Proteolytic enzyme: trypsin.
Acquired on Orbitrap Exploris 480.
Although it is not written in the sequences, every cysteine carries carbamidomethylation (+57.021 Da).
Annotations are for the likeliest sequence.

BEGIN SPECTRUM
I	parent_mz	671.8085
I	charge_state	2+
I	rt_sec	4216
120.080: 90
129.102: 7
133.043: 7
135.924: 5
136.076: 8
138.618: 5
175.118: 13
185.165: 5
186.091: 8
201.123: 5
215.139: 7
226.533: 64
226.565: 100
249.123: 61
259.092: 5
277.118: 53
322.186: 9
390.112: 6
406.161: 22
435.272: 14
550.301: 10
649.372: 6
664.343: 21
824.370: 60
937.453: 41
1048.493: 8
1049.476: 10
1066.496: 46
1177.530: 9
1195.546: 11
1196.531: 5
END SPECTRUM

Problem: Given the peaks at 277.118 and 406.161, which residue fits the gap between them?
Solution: The spacing comes out at 129.043. That corresponds to glutamate (E), residue mass 129.043.

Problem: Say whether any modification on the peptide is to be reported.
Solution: None.

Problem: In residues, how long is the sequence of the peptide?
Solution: It contains 10 residues.

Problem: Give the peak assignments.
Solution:
y1+: 175.12
y2+: 322.19
y3+: 435.27
y4+: 550.30
y5+: 664.34
y6+: 824.37
y7+: 937.45
y8+: 1066.50
y9+: 1195.55
b2+: 277.12
b3+: 406.16
y8-H2O+: 1048.49
y8-NH3+: 1049.48
y9-H2O+: 1177.53
a2+: 249.12
internal-EE: 259.09
immonium F: 120.08
immonium C(cam): 133.04

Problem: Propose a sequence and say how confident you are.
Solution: FEELCNDLFR, very strong, 99%

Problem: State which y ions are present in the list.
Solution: y1, y2, y3, y4, y5, y6, y7, y8 and y9.

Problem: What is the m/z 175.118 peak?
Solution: The peak at m/z 175.118 comes from y1+, that is, the last residue (R), charge 1+.